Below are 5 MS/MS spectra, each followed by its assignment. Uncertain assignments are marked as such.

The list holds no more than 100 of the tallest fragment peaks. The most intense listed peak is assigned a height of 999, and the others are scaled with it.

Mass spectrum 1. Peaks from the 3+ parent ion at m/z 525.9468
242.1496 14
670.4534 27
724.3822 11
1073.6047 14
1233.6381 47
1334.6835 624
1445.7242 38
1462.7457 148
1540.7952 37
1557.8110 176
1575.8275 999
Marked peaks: {"670.45": "y5", "1073.60": "y8", "1233.64": "y9", "1334.68": "y10", "1462.75": "y11", "242.15": "b2", "1445.72": "y11-NH3", "1575.83": "parent"}
Best hit: LQTC[+57.0215]C[+57.0215]DKPLLK[+72.0211]K - very low
Neutral mass: 1574.819 Da

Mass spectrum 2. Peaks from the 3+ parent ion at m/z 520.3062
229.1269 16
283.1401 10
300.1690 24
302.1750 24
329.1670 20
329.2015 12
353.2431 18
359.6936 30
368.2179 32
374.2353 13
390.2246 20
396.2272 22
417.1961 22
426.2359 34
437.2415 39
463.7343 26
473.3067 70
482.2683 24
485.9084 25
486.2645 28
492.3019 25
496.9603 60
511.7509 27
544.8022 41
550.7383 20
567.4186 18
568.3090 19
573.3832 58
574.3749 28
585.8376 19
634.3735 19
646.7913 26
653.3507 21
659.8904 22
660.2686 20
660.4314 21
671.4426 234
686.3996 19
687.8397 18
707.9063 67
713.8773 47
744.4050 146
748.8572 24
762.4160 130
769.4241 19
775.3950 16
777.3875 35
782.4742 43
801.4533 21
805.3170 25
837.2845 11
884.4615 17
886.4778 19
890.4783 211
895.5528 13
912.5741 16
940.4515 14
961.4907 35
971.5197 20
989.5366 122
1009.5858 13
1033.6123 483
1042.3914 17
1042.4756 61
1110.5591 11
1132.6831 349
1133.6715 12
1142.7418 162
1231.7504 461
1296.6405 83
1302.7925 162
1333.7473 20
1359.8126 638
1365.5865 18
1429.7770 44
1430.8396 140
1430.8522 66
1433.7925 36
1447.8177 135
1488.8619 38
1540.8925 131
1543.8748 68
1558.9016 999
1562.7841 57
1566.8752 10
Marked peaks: -
Best hit: unknown
Neutral mass: 1557.897 Da

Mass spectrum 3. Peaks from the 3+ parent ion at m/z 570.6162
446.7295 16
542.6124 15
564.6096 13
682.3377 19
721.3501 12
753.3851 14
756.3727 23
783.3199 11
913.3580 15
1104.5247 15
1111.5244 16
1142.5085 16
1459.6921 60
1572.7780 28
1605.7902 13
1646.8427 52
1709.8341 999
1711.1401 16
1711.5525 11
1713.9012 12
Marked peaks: {"756.37": "y5", "1111.52": "y8", "1459.69": "y11", "1572.78": "y12", "721.35": "y11-H2O²⁺", "564.61": "parent-H2O³⁺", "1709.83": "parent"}
Best hit: HLGYKPEEYK[+86.0368]M[+15.9949]GR - very low
Neutral mass: 1708.827 Da

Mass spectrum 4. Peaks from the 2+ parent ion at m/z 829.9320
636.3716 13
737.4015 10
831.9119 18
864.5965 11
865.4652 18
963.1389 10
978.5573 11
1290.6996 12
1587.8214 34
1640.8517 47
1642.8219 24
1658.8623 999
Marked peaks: {"865.47": "y6", "978.56": "y7", "1587.82": "y13", "1658.86": "parent"}
Best hit: APNSPDVLEIEFK[+72.0211]K - very low or APNSPDVLEIEFKK[+72.0211] - very low
The fragments leave the site open.
Neutral mass: 1657.849 Da

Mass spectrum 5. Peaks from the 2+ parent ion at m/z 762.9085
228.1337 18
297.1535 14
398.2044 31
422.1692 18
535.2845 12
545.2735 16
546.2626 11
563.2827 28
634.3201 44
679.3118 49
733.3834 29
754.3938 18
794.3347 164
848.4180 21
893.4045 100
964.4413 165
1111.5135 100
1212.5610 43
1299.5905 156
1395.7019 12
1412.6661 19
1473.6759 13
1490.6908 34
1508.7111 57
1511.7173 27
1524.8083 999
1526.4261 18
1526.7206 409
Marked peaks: {"754.39": "parent-NH3²⁺", "1524.81": "parent"}
Best hit: KIAKDEGANAFFK[+86.0368] - very low or K[+86.0368]IAKDEGANAFFK - very low
The fragments leave the site open.
Neutral mass: 1523.802 Da

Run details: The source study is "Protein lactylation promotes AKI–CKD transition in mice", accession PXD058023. Organism: Mus musculus. The sample was digested using trypsin. The spectra were recorded on timsTOF Pro. These are deconvoluted peaks, so an ion of higher charge, the precursor included, can appear at its 1+ m/z.